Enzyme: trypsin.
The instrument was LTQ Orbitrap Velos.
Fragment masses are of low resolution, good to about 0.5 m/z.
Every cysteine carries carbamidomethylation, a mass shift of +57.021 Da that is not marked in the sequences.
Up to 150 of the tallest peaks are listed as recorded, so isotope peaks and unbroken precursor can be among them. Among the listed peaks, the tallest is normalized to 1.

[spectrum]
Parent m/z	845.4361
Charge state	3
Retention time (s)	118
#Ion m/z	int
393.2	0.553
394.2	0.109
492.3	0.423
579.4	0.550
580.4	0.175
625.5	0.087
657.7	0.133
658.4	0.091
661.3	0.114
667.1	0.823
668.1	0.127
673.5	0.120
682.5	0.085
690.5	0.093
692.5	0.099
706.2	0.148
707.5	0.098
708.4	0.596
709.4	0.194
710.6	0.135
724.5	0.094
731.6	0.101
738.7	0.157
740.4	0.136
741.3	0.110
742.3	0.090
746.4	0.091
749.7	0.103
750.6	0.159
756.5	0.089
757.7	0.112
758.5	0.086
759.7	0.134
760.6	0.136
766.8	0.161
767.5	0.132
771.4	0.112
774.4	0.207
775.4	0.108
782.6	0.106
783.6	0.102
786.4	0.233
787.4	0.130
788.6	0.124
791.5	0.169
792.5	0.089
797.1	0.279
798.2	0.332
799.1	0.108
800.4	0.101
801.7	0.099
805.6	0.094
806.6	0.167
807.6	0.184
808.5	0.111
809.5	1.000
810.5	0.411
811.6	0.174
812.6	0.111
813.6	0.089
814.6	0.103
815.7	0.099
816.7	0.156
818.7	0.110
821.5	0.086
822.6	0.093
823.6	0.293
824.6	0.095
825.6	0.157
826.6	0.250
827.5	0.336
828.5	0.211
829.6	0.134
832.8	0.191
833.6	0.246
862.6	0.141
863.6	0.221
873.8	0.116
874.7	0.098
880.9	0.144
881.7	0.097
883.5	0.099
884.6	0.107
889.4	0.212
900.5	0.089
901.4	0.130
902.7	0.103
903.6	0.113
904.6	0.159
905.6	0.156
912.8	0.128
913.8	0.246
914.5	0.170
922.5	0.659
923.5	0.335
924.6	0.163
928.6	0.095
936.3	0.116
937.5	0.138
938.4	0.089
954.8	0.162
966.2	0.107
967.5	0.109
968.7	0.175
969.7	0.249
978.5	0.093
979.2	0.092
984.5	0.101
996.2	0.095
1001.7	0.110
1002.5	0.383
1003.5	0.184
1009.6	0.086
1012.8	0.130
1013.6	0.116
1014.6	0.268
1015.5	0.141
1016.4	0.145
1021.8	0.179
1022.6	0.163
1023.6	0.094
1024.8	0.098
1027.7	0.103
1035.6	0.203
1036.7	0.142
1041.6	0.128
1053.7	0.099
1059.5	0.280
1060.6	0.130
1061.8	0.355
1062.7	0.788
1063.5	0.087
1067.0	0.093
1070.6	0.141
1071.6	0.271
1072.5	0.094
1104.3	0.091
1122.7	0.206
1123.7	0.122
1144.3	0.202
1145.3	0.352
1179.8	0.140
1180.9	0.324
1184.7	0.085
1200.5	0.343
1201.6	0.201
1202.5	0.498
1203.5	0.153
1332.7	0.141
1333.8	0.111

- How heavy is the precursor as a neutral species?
  Neutral mass = 3 × (m/z − 1.00728) = 2533.286 Da.

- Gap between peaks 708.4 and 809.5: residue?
  The spacing comes out at 101.1. That corresponds to threonine (T), residue mass 101.0.

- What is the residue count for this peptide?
  23 amino acid residues.

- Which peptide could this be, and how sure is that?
  1) WTSQSALDLGE[+14.0157]PLSLITESVFAR (90%)

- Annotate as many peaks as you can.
  809.5 -> y7, 667.1 -> y12++, 1062.7 -> b20-H2O++, 922.5 -> y8, 708.4 -> y6, 393.2 -> y3, 579.4 -> y5, 1202.5 -> b11, 492.3 -> y4, 810.5 -> y7 isotope, 1002.5 -> b9, 1145.3 -> b21++, 923.5 -> y8 isotope, 798.2 -> b15-H2O++, 1180.9 -> b22++, 823.6 -> y15++, 1059.5 -> b10, 1071.6 -> b20++ or y20-H2O++, 863.6 -> b16++, 889.4 -> b8, 774.4 -> b7, 1122.7 -> y10, 1035.6 -> y9, 709.4 -> y6 isotope, 1003.5 -> b9 isotope, 580.4 -> y5 isotope, 750.6 -> b14++, 1203.5 -> b11 isotope, 1036.7 -> y9 isotope, 1332.7 -> y12, 937.5 -> y17++, 1060.6 -> b10 isotope, 1123.7 -> y10 isotope, 661.3 -> b6, 1333.8 -> y12 isotope, 394.2 -> y3 isotope, 775.4 -> b7 isotope, 984.5 -> b9-H2O